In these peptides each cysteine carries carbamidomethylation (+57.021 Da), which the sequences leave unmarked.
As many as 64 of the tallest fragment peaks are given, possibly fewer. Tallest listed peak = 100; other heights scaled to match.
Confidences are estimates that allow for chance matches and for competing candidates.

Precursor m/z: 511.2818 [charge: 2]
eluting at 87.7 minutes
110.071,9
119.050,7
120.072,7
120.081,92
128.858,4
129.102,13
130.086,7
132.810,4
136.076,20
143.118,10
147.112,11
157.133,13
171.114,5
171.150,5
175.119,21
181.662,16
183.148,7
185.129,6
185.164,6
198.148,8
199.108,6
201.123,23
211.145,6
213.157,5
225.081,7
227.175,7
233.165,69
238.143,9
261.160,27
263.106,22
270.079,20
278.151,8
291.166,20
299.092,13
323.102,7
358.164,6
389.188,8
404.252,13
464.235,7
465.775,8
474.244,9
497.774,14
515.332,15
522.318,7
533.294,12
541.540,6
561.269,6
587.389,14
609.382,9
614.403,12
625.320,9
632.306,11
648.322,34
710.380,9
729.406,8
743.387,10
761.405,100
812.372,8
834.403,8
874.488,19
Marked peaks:
ion	m/z
imm(F)	120.081
y1-H2O	129.102
y1-NH3	130.086
int(LG-CO)	143.118
y1	147.112
int(LG)	171.114
int(LL)	227.175
a2	233.165
b2	261.160
y3	291.166
int(LDE)	358.164
y4	404.252
y5	533.294
y6	648.322
y7	761.405
y8	874.488
Peptide candidates:
1) FLLDELGSK, confident
Cleavages seen: 7 of 8
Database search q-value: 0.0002
Source protein: Conserved protein (Rv1084, O53432)
Location: 302-310
Organism: Mycobacterium tuberculosis
Observed mass: 1020.549 Da

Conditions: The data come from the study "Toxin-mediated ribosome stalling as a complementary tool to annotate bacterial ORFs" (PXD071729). The specimen is from Mycobacterium tuberculosis H37Rv. Proteolysis was carried out with trypsin. Mass spectrometer: Orbitrap Eclipse.